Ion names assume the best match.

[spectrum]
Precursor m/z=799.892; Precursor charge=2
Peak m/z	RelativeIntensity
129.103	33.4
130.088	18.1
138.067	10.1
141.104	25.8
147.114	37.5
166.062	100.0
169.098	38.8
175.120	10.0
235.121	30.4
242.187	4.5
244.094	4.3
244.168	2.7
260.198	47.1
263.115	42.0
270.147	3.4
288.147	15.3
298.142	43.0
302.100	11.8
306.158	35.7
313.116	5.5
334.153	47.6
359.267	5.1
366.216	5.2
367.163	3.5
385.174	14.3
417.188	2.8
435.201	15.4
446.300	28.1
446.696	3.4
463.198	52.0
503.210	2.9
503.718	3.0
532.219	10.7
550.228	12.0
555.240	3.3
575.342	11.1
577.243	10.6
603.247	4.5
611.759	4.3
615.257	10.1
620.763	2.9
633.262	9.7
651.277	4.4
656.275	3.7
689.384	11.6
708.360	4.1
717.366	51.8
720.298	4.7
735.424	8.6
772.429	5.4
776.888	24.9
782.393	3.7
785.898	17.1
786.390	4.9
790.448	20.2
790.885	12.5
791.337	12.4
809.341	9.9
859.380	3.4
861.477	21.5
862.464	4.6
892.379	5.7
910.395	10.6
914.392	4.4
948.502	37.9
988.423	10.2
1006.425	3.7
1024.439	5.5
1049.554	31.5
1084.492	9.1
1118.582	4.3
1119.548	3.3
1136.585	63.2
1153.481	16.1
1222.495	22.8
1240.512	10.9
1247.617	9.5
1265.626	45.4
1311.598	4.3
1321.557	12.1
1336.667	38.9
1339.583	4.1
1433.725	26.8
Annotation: y1 147.114 | y2 260.198 | y3 359.267 | y4 446.300 | y5 575.342 | y6 689.384 | y8 861.477 | y9 948.502 | y10 1049.554 | y11 1136.585 | y12 1265.626 | y13 1336.667 | y14 1433.725 | y14^2 717.366 | b1 166.062 | b2 263.115 | b3 334.153 | b4 463.198 | b5 550.228 | b6 651.277 | b8 809.341 | b9 910.395 | b10 1024.439 | b11 1153.481 | b11^2 577.243 | b12 1240.512 | b12^2 620.763 | b13 1339.583 | y1-H2O 129.103 | y1-NH3 130.088 | y2-H2O 242.187 | y7-H2O 772.429 | y11-H2O 1118.582 | y12-H2O 1247.617 | y14-H2O^2 708.360 | b5-H2O 532.219 | b6-H2O 633.262 | b7-H2O 720.298 | b8-H2O 791.337 | b9-H2O 892.379 | b9-H2O^2 446.696 | b10-H2O 1006.425 | b10-H2O^2 503.718 | b12-H2O 1222.495 | b12-H2O^2 611.759 | a1 138.067 | a2 235.121 | a3 306.158 | a4 435.201 | precursor-H2O^2 790.885 | internal-PA-CO 141.104 | internal-PA 169.098 | internal-NE 244.094 | internal-PAE 298.142 | internal-PAES 385.174
Ranking:
  (fo)-HPAESTSATNESVLK - 0.70

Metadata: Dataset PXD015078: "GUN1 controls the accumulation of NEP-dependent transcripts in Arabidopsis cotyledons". Species sampled: Arabidopsis thaliana. Soluble protein extracts from 6-day-old seedlings grown on plates with or without the plastid translation inhibitor lincomycin were analysed by DDA proteomics to find chloroplast transit peptide fragments. Wild type and gun1 mutants were compared; the runs here are wild type (Col-0) only. Experimental condition: strain: Col-0; genotype: wild type; material: seedlings (cotyledons); treatment: lincomycin; time: 6 days after sowing; extract: soluble protein fraction. Proteins were proteolysed with trypsin. Note that the instrument was Q Exactive.